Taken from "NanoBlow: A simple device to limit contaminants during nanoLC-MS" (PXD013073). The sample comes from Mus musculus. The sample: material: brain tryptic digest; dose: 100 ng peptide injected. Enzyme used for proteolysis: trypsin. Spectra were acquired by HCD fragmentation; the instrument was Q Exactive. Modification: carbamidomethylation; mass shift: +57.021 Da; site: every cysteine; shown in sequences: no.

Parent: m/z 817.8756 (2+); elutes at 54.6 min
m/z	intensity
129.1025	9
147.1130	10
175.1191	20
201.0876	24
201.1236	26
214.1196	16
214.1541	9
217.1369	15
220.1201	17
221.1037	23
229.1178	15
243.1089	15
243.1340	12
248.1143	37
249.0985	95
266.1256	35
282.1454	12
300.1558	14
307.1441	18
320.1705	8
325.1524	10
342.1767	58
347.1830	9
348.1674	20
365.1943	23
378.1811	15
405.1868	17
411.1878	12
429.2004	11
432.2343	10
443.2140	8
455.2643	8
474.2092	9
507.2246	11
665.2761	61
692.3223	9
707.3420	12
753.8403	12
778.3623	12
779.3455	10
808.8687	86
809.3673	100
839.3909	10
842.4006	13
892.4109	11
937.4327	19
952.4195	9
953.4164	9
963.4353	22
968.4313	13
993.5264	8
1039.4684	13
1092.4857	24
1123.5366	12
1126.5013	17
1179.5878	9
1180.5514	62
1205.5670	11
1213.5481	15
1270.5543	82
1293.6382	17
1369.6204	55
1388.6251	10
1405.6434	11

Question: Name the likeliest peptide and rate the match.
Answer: QHVGSSAEFMEAWR [0.99]

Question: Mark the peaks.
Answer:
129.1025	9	?
147.1130	10	?
175.1191	20	y1
201.0876	24	internal-AE
201.1236	26	?
214.1196	16	?
214.1541	9	?
217.1369	15	?
220.1201	17	?
221.1037	23	?
229.1178	15	?
243.1089	15	?
243.1340	12	?
248.1143	37	b2-H2O
249.0985	95	b2-NH3
266.1256	35	b2
282.1454	12	?
300.1558	14	?
307.1441	18	?
320.1705	8	?
325.1524	10	?
342.1767	58	?
347.1830	9	b3-H2O
348.1674	20	b3-NH3
365.1943	23	b3
378.1811	15	?
405.1868	17	b4-NH3
411.1878	12	?
429.2004	11	?
432.2343	10	y3
443.2140	8	?
455.2643	8	?
474.2092	9	?
507.2246	11	?
665.2761	61	?
692.3223	9	y5
707.3420	12	?
753.8403	12	y13^2+
778.3623	12	?
779.3455	10	?
808.8687	86	precursor-H2O^2+
809.3673	100	precursor-NH3^2+
839.3909	10	y6
842.4006	13	?
892.4109	11	?
937.4327	19	?
952.4195	9	?
953.4164	9	?
963.4353	22	?
968.4313	13	y7
993.5264	8	?
1039.4684	13	y8
1092.4857	24	?
1123.5366	12	?
1126.5013	17	y9
1179.5878	9	?
1180.5514	62	?
1205.5670	11	?
1213.5481	15	?
1270.5543	82	y11
1293.6382	17	?
1369.6204	55	y12
1388.6251	10	?
1405.6434	11	?

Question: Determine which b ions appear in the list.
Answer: b2 and b3.